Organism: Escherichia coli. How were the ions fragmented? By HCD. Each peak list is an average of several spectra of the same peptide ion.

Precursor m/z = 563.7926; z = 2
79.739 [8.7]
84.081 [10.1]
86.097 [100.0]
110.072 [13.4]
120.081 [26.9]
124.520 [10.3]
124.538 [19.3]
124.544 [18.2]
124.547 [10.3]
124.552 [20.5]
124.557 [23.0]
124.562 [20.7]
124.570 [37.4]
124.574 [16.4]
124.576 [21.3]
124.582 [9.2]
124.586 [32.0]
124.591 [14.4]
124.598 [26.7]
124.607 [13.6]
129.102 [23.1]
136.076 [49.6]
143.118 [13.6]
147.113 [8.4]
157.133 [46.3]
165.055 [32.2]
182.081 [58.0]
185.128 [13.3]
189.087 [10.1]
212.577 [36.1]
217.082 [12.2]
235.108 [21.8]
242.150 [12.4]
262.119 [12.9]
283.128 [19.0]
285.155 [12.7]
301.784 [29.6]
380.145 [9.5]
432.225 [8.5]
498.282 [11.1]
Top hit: AIGINFIDTY
Estimated confidence: fairly confident
Formula: C53H79N11O16
Monoisotopic mass: 1125.5706 Da
Bonds covered: 4 of 9
Source protein: Quinone oxidoreductase 1 (qorA, P28304)
Location: 37-46
Species: Escherichia coli
Stretches of unproven order: A1-I2, I4-D8
Interpreted peaks: 86.097 = Imm-L/I, 120.081 = Imm-F, 136.076 = Imm-Y, 157.133 = a2, 182.081 = y1, 185.128 = b2, 242.150 = b3, 283.128 = y2, 285.155 = internal-GIN, 380.145 = y3-H2O, 432.225 = internal-GINF